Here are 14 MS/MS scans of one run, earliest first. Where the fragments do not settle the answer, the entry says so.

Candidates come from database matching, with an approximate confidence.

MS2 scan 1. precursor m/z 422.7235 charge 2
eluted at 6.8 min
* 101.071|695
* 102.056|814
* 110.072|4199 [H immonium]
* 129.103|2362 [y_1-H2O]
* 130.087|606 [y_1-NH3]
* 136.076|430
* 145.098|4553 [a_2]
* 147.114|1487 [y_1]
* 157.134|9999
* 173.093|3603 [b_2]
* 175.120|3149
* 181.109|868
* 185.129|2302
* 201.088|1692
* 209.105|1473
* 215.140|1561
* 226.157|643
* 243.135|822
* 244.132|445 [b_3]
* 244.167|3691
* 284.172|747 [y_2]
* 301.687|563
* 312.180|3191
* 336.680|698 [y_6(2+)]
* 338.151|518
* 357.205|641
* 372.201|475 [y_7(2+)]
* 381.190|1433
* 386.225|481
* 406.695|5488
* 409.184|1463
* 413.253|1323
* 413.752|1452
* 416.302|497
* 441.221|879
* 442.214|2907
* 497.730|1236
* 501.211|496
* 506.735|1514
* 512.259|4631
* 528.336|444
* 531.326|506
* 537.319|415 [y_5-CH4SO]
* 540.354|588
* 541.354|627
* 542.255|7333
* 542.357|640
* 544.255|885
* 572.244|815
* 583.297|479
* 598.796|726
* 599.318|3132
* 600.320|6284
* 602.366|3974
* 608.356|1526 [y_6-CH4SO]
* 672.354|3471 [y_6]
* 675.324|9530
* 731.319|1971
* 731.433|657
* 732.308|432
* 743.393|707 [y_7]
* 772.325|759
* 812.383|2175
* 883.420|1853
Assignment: TAAAM(+15.99)VHK
Reliability: low

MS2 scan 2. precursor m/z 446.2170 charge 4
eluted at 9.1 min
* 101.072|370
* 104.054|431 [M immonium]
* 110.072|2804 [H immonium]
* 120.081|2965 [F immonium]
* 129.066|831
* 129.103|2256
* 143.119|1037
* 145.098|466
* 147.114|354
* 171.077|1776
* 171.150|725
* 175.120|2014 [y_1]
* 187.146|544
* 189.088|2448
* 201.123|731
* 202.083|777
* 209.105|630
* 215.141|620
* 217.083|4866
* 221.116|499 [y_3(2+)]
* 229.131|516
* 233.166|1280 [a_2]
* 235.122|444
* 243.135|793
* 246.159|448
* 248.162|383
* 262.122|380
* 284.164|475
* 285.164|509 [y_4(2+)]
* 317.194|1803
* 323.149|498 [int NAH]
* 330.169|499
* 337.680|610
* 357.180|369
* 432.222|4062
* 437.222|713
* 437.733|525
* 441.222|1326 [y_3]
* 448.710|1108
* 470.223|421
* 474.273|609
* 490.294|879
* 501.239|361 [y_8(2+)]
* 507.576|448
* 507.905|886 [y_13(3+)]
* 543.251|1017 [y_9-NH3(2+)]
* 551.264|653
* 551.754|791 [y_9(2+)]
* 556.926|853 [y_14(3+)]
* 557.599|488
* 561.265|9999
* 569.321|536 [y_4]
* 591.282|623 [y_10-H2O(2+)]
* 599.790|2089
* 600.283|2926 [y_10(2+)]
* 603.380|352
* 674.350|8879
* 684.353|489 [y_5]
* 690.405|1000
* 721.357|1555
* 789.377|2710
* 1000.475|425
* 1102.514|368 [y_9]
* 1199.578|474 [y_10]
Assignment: LFNAHPTGEMN(+0.98)KHER
Reliability: high
Close rivals: LFN(+0.98)AHPTGEMNKHER (very low)

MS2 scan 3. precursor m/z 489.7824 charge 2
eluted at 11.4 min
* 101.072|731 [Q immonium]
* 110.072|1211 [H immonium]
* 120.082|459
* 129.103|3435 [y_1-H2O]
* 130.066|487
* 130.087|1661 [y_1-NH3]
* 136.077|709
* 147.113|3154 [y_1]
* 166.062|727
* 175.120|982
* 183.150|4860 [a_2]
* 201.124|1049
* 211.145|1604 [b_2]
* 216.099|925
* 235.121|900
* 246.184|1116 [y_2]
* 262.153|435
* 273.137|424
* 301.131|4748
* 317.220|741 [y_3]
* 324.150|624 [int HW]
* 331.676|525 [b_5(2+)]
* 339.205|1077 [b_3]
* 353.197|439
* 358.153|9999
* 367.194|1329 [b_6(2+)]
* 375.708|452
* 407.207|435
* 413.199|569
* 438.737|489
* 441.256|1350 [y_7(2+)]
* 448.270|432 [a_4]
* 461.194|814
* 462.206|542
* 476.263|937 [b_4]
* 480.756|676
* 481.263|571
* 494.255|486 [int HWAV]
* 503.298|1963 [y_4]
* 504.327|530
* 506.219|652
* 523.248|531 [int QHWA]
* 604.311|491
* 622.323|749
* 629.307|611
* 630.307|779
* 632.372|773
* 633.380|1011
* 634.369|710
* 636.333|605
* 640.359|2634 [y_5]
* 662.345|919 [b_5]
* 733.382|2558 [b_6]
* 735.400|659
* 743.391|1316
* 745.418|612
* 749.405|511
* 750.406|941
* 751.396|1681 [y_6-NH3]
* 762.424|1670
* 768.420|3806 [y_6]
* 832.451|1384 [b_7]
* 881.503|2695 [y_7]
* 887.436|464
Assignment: PLQHWAVK
Reliability: very high

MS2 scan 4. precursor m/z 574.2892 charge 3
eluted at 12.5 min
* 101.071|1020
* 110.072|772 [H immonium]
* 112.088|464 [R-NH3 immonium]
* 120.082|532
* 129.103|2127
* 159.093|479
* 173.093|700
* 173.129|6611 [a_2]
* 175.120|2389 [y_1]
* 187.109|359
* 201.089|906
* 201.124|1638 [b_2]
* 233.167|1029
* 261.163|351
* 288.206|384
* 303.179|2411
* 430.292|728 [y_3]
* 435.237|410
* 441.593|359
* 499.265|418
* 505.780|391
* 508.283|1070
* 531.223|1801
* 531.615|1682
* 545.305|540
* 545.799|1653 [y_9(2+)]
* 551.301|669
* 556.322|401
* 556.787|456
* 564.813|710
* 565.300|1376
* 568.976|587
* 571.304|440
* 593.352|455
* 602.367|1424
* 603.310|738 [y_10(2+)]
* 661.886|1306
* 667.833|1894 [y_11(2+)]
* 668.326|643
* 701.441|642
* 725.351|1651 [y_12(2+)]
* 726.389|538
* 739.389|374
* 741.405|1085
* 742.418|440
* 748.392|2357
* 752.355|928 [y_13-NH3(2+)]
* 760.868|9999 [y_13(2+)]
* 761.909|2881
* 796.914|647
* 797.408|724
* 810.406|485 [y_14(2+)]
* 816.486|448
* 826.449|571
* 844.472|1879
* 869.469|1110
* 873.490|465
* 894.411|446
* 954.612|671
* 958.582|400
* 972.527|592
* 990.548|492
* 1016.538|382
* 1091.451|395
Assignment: TVADEDAH(+15.99)HLADVRR
Reliability: very low
Close rivals: TVADEDAHH(+15.99)LADVRR (very low)

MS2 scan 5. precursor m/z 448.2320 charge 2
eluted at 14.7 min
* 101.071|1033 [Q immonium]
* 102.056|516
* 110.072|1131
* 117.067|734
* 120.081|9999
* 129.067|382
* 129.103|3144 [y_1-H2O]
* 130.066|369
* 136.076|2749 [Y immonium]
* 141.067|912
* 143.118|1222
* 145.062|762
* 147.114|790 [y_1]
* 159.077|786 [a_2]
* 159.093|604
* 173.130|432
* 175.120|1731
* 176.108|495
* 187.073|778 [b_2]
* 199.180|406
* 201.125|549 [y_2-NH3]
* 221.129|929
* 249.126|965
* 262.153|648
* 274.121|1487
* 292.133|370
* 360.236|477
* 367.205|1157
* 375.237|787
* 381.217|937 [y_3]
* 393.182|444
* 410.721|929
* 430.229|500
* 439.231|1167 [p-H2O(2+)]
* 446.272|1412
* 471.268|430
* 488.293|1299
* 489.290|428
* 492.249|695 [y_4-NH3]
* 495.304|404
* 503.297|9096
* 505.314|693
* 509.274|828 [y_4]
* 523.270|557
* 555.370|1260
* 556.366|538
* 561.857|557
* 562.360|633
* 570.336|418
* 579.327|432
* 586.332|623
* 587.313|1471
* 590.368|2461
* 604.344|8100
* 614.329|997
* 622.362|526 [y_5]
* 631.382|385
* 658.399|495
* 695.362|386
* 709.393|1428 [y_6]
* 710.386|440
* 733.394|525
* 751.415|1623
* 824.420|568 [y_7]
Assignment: ADSLQYAK
Reliability: high
Peptide ends: one end was not made by the enzyme

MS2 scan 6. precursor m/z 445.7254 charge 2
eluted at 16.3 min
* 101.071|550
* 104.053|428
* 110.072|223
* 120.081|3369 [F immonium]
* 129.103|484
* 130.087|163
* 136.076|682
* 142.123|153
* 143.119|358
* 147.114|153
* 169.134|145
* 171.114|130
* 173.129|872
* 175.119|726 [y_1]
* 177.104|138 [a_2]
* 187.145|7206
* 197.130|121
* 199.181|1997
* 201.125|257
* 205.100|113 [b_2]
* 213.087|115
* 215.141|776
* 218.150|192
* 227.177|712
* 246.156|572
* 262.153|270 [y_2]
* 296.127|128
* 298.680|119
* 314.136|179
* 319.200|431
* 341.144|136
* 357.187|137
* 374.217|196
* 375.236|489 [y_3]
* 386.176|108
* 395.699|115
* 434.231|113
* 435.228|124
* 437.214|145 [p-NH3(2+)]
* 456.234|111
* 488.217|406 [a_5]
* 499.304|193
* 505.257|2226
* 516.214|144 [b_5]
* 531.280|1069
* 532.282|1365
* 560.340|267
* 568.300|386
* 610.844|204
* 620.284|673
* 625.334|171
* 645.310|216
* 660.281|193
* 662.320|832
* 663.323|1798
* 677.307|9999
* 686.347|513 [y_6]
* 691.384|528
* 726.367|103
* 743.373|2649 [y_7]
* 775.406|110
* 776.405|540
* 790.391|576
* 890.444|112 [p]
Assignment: FGD(-18.01)DVISR
Reliability: very low
Close rivals: FGDD(-18.01)VISR (very low)

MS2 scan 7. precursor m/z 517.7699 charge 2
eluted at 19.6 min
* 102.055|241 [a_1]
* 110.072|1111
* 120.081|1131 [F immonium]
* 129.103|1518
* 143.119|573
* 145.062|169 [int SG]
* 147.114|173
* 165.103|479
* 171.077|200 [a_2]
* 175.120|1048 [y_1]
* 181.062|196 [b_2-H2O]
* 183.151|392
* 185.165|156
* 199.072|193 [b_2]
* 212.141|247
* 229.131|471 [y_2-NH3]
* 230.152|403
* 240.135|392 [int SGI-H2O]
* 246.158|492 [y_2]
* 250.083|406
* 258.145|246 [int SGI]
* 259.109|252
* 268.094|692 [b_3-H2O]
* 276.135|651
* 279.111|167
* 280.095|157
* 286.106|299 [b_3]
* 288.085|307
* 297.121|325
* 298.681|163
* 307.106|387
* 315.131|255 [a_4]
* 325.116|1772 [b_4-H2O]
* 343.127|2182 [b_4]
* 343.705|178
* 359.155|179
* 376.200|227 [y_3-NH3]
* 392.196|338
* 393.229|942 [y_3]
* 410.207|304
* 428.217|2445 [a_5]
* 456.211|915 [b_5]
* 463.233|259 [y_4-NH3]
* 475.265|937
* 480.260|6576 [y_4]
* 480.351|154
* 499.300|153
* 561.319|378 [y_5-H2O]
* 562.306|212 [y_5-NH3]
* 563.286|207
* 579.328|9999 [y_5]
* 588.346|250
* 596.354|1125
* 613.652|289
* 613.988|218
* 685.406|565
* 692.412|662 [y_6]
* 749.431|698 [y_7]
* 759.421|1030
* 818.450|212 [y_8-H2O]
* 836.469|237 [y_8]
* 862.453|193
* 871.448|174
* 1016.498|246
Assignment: ES(-18.01)SGIVSFAR
Reliability: low
Close rivals: E(-18.01)SSGIVSFAR (low)

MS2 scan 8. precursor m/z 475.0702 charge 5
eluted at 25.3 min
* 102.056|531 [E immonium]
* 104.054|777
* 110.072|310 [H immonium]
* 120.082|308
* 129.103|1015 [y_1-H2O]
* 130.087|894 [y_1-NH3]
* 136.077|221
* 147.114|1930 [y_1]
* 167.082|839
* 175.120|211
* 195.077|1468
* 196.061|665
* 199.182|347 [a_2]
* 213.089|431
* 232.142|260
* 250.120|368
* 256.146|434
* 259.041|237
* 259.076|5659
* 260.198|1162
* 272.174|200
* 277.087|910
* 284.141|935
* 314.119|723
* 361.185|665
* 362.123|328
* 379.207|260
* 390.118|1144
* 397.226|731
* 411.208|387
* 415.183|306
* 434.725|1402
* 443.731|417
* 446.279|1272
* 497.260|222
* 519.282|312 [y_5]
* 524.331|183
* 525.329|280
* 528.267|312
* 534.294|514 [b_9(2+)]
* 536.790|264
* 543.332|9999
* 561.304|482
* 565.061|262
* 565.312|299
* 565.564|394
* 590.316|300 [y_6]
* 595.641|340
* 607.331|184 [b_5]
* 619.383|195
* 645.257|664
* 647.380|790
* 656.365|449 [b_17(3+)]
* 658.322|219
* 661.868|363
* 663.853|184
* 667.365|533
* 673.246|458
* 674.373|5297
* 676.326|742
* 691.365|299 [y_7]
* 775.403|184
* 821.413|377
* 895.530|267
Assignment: LLNEHILPHLEELKTADSVAK selected as M+1
Reliability: high

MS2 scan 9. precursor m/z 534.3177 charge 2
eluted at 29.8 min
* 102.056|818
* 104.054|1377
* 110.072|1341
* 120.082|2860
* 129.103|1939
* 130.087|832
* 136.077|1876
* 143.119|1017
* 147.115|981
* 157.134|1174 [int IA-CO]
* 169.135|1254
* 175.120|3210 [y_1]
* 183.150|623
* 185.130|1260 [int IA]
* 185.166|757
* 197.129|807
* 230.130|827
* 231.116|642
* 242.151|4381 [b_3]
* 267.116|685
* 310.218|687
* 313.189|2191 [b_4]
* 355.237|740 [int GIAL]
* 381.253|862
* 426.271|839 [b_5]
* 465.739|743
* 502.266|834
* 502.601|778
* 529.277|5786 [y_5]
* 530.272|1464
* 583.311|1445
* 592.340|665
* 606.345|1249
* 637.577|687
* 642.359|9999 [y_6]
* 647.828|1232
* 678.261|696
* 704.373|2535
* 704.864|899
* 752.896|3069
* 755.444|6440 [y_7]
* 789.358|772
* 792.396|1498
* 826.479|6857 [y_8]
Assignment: AGIALLSD(-18.01)GLR
Reliability: low
Close rivals: AGIALLS(-18.01)DGLR (low)

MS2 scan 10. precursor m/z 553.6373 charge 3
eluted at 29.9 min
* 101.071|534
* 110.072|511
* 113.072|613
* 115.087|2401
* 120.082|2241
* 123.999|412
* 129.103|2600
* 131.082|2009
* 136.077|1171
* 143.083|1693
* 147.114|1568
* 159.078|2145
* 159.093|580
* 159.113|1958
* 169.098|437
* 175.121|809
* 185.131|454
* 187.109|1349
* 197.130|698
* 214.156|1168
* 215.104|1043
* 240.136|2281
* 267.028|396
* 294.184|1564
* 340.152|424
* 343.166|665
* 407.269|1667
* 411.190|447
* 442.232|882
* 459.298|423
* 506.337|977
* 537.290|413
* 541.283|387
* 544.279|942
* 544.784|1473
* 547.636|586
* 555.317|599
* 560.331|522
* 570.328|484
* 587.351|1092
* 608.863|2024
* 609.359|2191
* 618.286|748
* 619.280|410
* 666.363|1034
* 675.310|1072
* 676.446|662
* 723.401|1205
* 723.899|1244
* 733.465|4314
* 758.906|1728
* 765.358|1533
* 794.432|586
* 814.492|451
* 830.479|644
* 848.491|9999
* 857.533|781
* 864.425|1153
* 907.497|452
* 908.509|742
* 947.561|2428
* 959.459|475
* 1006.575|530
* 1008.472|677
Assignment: no reliable match

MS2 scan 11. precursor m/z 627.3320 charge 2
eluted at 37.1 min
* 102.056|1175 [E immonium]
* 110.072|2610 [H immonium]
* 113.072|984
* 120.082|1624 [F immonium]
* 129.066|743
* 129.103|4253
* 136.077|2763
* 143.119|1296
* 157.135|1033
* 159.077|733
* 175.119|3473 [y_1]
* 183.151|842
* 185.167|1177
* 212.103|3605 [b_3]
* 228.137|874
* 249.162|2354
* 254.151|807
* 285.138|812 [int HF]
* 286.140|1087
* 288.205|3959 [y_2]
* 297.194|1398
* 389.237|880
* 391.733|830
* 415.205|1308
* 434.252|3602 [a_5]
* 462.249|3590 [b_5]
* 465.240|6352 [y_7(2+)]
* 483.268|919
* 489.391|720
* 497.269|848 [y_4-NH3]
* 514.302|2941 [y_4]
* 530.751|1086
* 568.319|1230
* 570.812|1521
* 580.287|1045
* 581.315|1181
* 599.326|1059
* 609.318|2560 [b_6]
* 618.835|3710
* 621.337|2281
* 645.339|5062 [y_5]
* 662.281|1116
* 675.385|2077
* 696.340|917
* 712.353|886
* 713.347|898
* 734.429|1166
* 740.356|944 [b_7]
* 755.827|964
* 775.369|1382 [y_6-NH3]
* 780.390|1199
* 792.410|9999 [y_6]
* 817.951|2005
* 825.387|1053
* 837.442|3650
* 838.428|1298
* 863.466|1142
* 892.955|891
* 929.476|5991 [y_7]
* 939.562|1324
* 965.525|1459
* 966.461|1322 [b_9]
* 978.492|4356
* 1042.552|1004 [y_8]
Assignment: GGPLHFMPELR
Reliability: very high
Peptide ends: one end was not made by the enzyme

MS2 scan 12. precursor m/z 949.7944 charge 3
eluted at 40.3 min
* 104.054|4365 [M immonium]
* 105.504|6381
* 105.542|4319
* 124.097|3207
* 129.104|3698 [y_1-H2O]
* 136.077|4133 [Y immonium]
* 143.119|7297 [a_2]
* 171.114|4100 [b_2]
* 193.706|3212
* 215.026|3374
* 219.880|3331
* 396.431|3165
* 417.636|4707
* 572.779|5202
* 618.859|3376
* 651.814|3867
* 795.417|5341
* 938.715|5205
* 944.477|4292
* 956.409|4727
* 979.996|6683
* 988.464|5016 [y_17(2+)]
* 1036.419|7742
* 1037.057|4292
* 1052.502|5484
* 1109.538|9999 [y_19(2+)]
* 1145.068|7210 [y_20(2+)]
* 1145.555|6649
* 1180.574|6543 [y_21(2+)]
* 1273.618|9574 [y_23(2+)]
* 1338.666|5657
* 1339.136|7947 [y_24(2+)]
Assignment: AVMGEAALEYVRPN(+0.98)MGGEDFSAYLQK
Reliability: very low
Close rivals: AVMGEAALEYVRPNMGGEDFSAYLQ(+0.98)K (very low)

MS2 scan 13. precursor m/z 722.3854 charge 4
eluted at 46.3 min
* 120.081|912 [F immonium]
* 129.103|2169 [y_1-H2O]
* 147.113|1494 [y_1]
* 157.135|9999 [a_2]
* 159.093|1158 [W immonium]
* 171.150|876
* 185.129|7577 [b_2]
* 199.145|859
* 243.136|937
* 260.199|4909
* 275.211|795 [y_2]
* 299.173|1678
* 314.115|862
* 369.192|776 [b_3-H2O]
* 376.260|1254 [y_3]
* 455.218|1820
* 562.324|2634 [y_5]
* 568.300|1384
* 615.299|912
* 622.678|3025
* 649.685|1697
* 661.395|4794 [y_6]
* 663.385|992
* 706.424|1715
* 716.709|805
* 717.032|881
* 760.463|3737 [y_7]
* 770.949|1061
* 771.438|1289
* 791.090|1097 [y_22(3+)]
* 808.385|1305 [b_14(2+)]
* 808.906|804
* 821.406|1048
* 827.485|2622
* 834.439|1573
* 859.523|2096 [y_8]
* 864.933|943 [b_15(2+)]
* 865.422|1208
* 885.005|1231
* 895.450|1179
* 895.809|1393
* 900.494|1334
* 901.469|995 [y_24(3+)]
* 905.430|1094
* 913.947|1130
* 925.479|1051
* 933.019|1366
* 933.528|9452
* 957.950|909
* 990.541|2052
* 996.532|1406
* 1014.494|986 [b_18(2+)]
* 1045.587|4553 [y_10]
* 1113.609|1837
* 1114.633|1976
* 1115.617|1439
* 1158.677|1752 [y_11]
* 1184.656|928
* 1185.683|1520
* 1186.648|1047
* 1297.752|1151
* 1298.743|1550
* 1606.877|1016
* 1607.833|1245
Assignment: IAW(+15.99)EEAEHASKFAELLGEVVVADTKK
Reliability: very low
Close rivals: IAWEEAEH(+15.99)ASKFAELLGEVVVADTKK (very low)

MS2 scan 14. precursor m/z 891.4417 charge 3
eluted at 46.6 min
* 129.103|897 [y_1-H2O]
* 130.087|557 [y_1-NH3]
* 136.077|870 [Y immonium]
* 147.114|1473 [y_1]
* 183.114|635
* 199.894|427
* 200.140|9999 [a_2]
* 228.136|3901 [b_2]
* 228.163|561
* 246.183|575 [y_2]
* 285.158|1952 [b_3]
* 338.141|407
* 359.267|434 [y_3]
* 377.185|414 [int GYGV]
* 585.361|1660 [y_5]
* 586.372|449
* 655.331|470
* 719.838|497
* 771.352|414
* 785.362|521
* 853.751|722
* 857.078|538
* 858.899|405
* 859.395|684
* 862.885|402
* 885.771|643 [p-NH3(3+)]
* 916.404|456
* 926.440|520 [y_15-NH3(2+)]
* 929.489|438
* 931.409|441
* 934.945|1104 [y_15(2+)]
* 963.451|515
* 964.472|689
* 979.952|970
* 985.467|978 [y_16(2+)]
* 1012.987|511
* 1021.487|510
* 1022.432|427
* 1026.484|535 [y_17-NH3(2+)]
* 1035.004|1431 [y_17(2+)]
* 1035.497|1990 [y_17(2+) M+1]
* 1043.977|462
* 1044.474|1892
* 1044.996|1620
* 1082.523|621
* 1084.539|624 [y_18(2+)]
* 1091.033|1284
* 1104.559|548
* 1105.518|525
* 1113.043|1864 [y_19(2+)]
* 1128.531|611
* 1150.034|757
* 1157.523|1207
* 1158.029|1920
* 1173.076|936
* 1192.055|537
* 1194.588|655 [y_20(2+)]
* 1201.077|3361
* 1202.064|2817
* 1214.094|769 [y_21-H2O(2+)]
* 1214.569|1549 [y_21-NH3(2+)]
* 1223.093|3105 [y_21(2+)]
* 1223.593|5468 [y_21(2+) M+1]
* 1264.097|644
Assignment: NIGYGVVTPQLEEMFLEEPELVK plus a potassium ion in place of a proton (+37.956 Da), site not determined
Reliability: high

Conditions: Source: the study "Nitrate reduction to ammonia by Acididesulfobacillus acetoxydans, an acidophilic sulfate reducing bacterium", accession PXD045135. The sample was prepared from Acididesulfobacillus acetoxydans. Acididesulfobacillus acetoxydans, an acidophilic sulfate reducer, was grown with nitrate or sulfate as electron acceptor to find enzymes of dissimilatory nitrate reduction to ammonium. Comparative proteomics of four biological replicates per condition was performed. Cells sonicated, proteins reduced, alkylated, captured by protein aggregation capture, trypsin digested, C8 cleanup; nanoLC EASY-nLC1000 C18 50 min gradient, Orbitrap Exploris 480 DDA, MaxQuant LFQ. The sample: strain: DSM 29876; material: cells; medium: anoxic basal medium with glycerol and yeast extract; time: mid-exponential phase; treatment: nitrate as electron acceptor (20 mM nitrate). The proteins were cleaved with trypsin. Fragmentation by HCD; spectra measured on Orbitrap Exploris 480.